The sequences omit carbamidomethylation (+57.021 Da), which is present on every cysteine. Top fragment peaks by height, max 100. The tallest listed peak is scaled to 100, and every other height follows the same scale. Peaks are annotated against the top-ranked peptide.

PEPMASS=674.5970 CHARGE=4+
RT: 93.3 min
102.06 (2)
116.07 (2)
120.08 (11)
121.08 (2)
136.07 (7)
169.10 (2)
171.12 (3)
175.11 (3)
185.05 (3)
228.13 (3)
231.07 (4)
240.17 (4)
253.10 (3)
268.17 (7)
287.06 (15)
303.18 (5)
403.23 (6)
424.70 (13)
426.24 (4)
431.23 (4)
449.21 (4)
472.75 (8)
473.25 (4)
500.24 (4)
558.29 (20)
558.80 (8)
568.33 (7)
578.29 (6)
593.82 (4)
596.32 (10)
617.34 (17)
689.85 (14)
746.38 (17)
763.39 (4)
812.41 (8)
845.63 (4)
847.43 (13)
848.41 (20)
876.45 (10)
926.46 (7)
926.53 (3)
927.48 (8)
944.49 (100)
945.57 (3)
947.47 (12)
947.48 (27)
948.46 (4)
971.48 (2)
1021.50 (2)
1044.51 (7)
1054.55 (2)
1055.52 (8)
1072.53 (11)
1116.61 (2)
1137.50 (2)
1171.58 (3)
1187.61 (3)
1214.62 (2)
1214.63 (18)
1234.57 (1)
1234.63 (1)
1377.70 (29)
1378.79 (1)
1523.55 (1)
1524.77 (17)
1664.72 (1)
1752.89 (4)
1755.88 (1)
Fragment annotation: y2 303.18; y5 617.34; y6 746.38; y7 847.43; y8 944.49; y9 1072.53; b5 596.32; b7 848.41; b7^2+ 424.70; b8 947.47; b9 1044.51; b10^2+ 558.29; b11 1214.63; b12 1377.70; b13 1524.77; b14^2+ 812.41; b15^2+ 876.45; y8-18 926.46; y9-18 1054.55; y9-17 1055.52; internal-PA 169.10; internal-PAVY 431.23; internal-PVHD 449.21; imm. F 120.08; imm. Y 136.07
Best hit: DRQPVHDVPAVYFVQPTESNLQR (99%)
Modifications: none | Mass error: +2.8 ppm | Intensity explained: 65% | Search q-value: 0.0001 | Observed mass: 2694.359 Da | Order not fixed by the main ion series: D1-V5, H6-D7, S19-L21, Q22-R23

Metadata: This one is from Arabidopsis thaliana. Enzyme: trypsin. Instrument = TripleTOF 5600.